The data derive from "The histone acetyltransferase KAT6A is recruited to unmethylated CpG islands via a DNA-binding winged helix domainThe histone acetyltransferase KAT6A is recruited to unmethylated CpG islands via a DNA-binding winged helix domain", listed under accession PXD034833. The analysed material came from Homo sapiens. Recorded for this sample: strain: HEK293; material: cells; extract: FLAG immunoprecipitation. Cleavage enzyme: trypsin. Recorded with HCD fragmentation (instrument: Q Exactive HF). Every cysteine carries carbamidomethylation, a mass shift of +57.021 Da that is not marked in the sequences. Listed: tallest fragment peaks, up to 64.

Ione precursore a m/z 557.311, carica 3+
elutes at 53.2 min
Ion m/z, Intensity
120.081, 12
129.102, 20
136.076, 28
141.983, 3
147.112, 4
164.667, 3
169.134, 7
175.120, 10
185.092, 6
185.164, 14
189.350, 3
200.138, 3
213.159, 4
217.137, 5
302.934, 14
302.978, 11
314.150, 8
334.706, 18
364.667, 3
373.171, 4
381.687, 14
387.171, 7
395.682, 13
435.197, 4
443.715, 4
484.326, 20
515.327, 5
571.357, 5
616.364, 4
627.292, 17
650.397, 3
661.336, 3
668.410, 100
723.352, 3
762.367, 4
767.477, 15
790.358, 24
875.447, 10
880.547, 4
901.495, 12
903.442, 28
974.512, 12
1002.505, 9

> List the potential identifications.
NRNQNYLVPSPVLR (high)

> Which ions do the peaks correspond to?
m/z 175.120: y1
m/z 484.326: y4
m/z 571.357: y5
m/z 668.410: y6
m/z 334.706: y6(2+)
m/z 767.477: y7
m/z 880.547: y8
m/z 627.292: b5
m/z 314.150: b5(2+)
m/z 790.358: b6
m/z 395.682: b6(2+)
m/z 903.442: b7
m/z 1002.505: b8
m/z 650.397: y6-18
m/z 387.171: b6-17(2+)
m/z 443.715: b7-17(2+)
m/z 762.367: a6
m/z 875.447: a7
m/z 974.512: a8
m/z 185.092: int PS
m/z 185.164: int LV-28
m/z 213.159: int LV
m/z 136.076: imm(Y)